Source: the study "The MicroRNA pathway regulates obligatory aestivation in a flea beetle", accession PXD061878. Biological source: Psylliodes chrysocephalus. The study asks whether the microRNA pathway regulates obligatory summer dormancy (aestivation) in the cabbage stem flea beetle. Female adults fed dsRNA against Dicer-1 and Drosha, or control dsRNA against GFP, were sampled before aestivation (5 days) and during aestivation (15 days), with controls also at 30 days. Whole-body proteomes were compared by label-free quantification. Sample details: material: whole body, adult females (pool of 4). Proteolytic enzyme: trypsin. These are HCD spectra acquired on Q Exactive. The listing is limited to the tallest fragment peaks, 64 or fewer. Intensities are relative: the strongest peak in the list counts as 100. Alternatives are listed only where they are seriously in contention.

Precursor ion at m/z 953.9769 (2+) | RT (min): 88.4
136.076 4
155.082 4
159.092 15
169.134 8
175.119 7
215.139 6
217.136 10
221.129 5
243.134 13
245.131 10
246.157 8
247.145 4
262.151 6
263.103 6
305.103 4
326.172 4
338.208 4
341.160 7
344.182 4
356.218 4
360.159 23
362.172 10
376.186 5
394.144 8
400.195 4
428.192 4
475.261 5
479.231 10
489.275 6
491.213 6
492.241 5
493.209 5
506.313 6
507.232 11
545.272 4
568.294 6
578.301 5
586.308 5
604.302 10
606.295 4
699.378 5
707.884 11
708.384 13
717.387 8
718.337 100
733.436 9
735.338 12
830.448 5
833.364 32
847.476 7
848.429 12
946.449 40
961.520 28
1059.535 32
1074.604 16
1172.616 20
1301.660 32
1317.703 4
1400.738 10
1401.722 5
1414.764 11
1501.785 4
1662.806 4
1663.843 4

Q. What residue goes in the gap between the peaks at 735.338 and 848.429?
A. A gap of 113.091 fits leucine or isoleucine (L/I), residue mass 113.084.

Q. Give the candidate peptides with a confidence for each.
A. LMDFVELILDPETESR (prob. 0.99)

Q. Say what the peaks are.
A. y1 +R = 175.119, y2 +S = 262.151, y4 +TE = 492.241, y6 +PE = 718.337, y7 +D = 833.364, y8 +L = 946.449, y9 +I = 1059.535, y10 +L = 1172.616, y11 +E = 1301.660, y12 +V = 1400.738, b2 +LM = 245.131, b3 +D = 360.159, b4 +F = 507.232, b5 +V = 606.295, b6 +E = 735.338, b7 +L = 848.429, y10-17^2 = 578.301, a2 = 217.136, a4 = 479.231, int. EL-28 = 215.139, int. EL = 243.134, int. FV = 247.145, int. DF = 263.103, int. LDP = 326.172, int. ELI-18 = 338.208, int. ELI = 356.218, int. DFV = 362.172, int. FVE = 376.186, int. MDF = 394.144, int. DFVE = 491.213, int. MDFV = 493.209

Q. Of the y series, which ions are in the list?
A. y1, y2, y4, y6, y7, y8, y9, y10, y11 and y12.

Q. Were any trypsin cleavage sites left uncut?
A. There are none.

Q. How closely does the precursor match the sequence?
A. m/z calculated: 953.9770. Resulting error: -0.1 ppm.

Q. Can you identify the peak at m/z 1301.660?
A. Assignment for m/z 1301.660: y11, i.e. the last 11 residues (ELILDPETESR), charge 1+.